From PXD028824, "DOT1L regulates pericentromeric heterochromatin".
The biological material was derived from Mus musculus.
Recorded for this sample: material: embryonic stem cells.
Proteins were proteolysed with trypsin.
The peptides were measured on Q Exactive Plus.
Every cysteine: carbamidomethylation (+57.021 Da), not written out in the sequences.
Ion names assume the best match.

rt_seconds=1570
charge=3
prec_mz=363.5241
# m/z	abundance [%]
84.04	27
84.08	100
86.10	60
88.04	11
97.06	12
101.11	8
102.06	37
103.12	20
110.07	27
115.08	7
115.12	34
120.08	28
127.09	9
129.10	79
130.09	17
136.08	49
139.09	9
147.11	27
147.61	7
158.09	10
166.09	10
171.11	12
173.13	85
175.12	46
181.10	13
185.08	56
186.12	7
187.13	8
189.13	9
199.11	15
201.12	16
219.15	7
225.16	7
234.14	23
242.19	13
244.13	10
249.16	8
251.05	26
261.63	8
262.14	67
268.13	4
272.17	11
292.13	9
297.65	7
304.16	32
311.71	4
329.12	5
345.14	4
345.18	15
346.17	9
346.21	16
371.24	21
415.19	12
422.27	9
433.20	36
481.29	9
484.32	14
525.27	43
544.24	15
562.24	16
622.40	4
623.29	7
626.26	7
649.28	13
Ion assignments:
- 175.12: y1+ +R
- 304.16: y2+ +E
- 433.20: y3+ +E
- 562.24: y4+ +E
- 649.28: y5+ +S
- 242.19: b2+ +KL
- 158.09: y1-NH3+
- 415.19: y3-H2O+
- 544.24: y4-H2O+
- 225.16: b2-NH3+
- 422.27: b4-H2O+
- 101.11: a1+
- 84.04: imm(E-H2O)
- 84.08: imm(K-NH3)
- 86.10: imm(L/I)
- 102.06: imm(E)
Peptide call: KLPTSEEER
Probability correct: 0.99
Could also be: none
PTMs: none | Molecular formula: C45H77N13O18 | Calculated monoisotopic mass: 1087.5510 Da | Matched intensity: 33% | Cleavages seen: 6 of 8